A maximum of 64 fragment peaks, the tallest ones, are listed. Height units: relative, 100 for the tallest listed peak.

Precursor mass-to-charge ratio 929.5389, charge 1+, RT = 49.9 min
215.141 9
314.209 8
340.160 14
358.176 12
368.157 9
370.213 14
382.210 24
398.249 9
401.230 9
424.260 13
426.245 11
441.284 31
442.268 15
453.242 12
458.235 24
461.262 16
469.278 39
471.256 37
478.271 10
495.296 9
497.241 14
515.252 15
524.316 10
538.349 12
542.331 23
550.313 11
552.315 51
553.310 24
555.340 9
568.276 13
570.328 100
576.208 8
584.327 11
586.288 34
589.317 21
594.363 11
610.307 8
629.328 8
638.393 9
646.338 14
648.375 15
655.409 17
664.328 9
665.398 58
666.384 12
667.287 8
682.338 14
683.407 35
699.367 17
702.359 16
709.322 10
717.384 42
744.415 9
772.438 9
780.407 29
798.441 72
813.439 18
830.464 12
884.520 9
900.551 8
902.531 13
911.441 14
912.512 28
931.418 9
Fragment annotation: 215.14 (int(TL)), 358.18 (int(AGQT)), 370.21 (int(LAGQ)), 441.28 (a5), 461.26 (y4), 469.28 (b5), 542.33 (a6), 552.32 (b6-H2O), 553.31 (b6-NH3), 570.33 (b6), 589.32 (y5), 629.33 (y6-NH3), 646.34 (y6), 655.41 (a7), 665.40 (b7-H2O), 666.38 (b7-NH3), 683.41 (b7), 699.37 (y7-H2O), 717.38 (y7), 780.41 (b8-H2O), 798.44 (b8), 813.44 (y8-NH3), 830.46 (y8), 912.51 (prec-NH3)
Best hit: VLAGQTLDI
Probability: 99%
Modifications: none
Chemical formula: C41H72N10O14
Error: +9.3 ppm
Matched intensity: 58%
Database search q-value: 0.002
Organism: Homo sapiens
Observed mass: 928.532 Da

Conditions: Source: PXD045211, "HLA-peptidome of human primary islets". Sample origin: Homo sapiens. The sample: material: pancreatic islets; clinical group: non-diabetic donor; treatment: none (untreated); extract: HLA class I-bound peptides (W6/32 immunoprecipitation). The peptides went into the measurement without being digested by a protease. MS instrument: timsTOF SCP.